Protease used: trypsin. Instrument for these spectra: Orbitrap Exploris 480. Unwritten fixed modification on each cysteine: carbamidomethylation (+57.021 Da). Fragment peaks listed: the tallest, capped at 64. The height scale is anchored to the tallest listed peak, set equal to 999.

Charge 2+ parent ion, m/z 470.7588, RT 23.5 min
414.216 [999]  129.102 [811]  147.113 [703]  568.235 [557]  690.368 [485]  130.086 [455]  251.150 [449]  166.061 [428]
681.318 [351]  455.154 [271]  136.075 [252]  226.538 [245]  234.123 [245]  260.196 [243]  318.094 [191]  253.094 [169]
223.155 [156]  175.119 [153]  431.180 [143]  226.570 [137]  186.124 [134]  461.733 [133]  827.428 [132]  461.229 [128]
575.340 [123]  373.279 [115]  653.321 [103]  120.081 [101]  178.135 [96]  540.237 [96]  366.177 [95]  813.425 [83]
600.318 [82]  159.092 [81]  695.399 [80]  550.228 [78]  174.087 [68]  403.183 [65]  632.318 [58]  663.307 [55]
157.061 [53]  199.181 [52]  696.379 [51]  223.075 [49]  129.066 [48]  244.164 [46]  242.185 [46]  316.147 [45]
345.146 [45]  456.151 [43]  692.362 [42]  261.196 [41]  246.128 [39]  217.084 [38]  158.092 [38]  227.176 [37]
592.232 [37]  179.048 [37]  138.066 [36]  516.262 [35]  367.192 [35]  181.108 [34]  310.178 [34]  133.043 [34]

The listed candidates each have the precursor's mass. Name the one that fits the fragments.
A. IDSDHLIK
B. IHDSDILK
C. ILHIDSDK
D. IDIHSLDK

Select B (IHDSDILK). The matched b and y ions number 9 for A, 11 for B, 4 for C and 3 for D.

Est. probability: 0.99
What each peak is: {"y7(2+)": 414.216, "y1-18": 129.102, "y1": 147.113, "b5": 568.235, "y6": 690.368, "y1-17": 130.086, "b2": 251.150, "b6": 681.318, "internal HDSD": 455.154, "y2": 260.196, "internal DSD": 318.094, "internal HD": 253.094, "a2": 223.155, "internal DSDI": 431.180, "y7": 827.428, "y5": 575.340, "y3": 373.279, "a6": 653.321, "a5": 540.237, "b3": 366.177, "b5-18": 550.228, "b6-18": 663.307, "internal IL-28": 199.181, "y2-18": 242.185, "internal SDI": 316.147, "internal IL": 227.176}